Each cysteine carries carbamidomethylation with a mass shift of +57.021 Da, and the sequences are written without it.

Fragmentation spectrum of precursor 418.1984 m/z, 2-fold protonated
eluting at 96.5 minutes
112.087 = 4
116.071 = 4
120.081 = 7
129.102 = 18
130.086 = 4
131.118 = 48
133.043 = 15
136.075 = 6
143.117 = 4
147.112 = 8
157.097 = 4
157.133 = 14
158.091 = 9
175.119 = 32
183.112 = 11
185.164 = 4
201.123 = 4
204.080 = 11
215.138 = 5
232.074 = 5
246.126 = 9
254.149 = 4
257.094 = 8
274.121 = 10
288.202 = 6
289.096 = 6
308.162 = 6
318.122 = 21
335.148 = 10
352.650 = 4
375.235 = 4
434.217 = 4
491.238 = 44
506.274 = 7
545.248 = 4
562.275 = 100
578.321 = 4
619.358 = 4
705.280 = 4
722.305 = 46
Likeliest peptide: LCCLGGR
Certainty: 0.90
Modified residues: only the fixed ones
Elemental formula: C32H58N12O10S2
Calculated monoisotopic mass: 834.3840 Da
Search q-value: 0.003
Measured neutral mass: 834.382 Da
Fragment ions: imm. R-NH3 112.087; imm. C(cam) 133.043; y1-NH3 158.091; y1 175.119; a2 246.126; b2 274.121; y5-NH3 545.248; y5 562.275; y6-NH3 705.280; y6 722.305

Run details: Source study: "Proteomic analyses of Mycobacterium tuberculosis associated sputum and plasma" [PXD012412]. The study covers Mycobacterium tuberculosis and Homo sapiens. The sample: extract: FASP tryptic digest. Digestion: trypsin. Fragmentation: HCD; instrument: Q Exactive.